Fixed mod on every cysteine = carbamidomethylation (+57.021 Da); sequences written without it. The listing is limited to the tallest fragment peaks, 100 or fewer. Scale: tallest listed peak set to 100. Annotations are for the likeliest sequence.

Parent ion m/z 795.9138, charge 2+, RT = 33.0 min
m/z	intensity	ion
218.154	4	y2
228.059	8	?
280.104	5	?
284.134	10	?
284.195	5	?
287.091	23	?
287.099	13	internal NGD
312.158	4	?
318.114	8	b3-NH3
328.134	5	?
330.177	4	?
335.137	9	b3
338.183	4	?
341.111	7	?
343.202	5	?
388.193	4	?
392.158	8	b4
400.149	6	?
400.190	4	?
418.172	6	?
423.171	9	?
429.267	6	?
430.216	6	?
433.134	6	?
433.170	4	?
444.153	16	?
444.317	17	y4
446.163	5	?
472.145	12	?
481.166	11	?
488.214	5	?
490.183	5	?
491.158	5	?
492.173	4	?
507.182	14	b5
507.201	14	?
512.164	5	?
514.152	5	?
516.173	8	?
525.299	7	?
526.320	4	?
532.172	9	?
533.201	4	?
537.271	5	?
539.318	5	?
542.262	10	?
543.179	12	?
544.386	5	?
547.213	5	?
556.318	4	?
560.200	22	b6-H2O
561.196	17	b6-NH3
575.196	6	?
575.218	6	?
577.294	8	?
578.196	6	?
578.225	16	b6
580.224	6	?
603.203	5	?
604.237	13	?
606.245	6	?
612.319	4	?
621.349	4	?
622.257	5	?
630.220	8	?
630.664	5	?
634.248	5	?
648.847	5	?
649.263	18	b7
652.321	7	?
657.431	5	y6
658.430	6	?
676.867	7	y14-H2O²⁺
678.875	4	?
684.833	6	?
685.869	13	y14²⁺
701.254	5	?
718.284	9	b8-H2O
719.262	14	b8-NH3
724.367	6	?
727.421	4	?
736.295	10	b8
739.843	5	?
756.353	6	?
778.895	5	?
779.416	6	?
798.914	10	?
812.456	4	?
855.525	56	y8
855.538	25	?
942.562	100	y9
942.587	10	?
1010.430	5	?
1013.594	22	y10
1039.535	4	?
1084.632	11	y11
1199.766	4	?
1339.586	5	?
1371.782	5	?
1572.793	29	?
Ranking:
1. GYNGDAASPTNVLLAK (prob. 99%)
Molecular formula: C69H111N19O24
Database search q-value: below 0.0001
Protein: Malate synthase G (glcB, Q57BM8)
Order taken from the database: G1-Y2, P9-T10, N11-V12, A15-K16

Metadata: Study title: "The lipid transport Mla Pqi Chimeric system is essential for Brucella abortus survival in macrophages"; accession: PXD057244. The sample was obtained from Brucella abortus. Conditions of this sample: material: cell lysate; extract: Strep-tag affinity pull-down of MpcA (MagStrep XT beads). Enzyme used for proteolysis: trypsin. Data acquired on timsTOF Pro.